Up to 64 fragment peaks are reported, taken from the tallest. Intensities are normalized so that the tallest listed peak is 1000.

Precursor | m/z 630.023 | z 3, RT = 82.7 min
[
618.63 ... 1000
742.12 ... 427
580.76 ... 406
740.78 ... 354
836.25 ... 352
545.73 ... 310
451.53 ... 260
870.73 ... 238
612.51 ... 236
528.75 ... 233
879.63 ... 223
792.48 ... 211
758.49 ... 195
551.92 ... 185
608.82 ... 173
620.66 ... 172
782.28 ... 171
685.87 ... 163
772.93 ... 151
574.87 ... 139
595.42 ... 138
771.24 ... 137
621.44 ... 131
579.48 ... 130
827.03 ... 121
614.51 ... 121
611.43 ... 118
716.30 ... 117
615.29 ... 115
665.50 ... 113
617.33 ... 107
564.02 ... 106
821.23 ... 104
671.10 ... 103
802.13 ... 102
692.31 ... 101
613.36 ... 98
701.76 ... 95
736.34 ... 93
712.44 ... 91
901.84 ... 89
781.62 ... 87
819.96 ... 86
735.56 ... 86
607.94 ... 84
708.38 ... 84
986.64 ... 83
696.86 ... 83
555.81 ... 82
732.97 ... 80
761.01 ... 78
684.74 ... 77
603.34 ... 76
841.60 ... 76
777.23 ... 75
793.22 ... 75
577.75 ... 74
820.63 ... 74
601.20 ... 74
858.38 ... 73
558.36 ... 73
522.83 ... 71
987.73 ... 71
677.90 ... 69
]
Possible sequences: {"FVIGKNGE[Carbamidomethyl]KLQDLELK": "20%", "FVIGK[Carbamidomethyl]NGEKLQDLELK": "10%", "[Carbamidomethyl]-FVIGKNGEKLQDLELK": "10%", "FVIGKNGEK[Carbamidomethyl]LQDLELK": "5%"}
Peak annotations, assuming the first:
617.33 → y5
716.30 → b7
736.34 → y12 2+
841.60 → y7-NH3
858.38 → y7
986.64 → y8

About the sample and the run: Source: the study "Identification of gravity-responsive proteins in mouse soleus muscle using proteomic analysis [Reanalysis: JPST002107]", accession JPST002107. The analysed material came from Mus musculus. Soleus muscle proteins, apparently split into soluble and insoluble fractions, tryptic digestion, LC-MS/MS data-dependent acquisition on LTQ Orbitrap Elite; Mascot search against UniProt, 1% FDR; label-free quantification in Progenesis. Recorded for this sample: strain: C57BL/6J; material: soleus muscle; treatment: hypergravity. Peptides were generated by digestion with trypsin. Instrument used: LTQ Orbitrap Elite. Fragment masses are of low resolution, good to about 0.5 m/z.